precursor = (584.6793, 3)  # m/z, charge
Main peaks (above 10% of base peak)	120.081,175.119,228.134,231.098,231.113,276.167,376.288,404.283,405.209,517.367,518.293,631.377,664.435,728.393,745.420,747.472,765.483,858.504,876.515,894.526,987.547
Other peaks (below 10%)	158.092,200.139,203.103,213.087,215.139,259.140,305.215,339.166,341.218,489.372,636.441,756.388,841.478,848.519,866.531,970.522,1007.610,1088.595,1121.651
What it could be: {"(tmtpro)-VIFTELNLLETR": 0.99}
Modified residues: a TMTpro tag on the N-terminus; Calculated mass: 1751.0154 Da; Error: +0.4 ppm; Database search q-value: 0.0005; Protein: Alpha-2-HS-glycoprotein (AHSG, A0A9F2WAQ5); Residues: 73-84; Organism: Python bivittatus; Stretches of unproven order: none
Fragment annotation:
- 175.119: y1
- 276.167: y2
- 405.209: y3
- 518.293: y4
- 631.377: y5
- 745.420: y6
- 858.504: y7
- 987.547: y8
- 1088.595: y9
- 404.283: b1
- 517.367: b2
- 664.435: b3
- 765.483: b4
- 894.526: b5
- 1007.610: b6
- 1121.651: b7
- 158.092: y1-NH3
- 259.140: y2-NH3
- 728.393: y6-NH3
- 841.478: y7-NH3
- 970.522: y8-NH3
- 747.472: b4-H2O
- 876.515: b5-H2O
- 376.288: a1
- 489.372: a2
- 636.441: a3
- 866.531: a5
- 200.139: int. LN-CO
- 203.103: int. TE-CO
- 213.087: int. TE-H2O
- 228.134: int. LN
- 231.098: int. TE
- 341.218: int. LNL
- 120.081: imm(F)
- 305.215: tag ion

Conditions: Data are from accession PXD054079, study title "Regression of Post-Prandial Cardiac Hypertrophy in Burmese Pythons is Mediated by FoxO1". The biological source of the sample is Python bivittatus. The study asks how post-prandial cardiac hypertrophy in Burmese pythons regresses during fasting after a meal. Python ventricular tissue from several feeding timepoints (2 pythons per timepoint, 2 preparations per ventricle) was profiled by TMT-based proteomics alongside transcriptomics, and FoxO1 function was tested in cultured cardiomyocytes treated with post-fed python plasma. Sample conditions: material: heart ventricle tissue; mixed: pooled feeding timepoints (TMT multiplex). Enzyme used for proteolysis: trypsin. Instrument used: Q Exactive HF-X. The peak lists were processed by MaxQuant, which moves fragments of known charge to their 1+ m/z.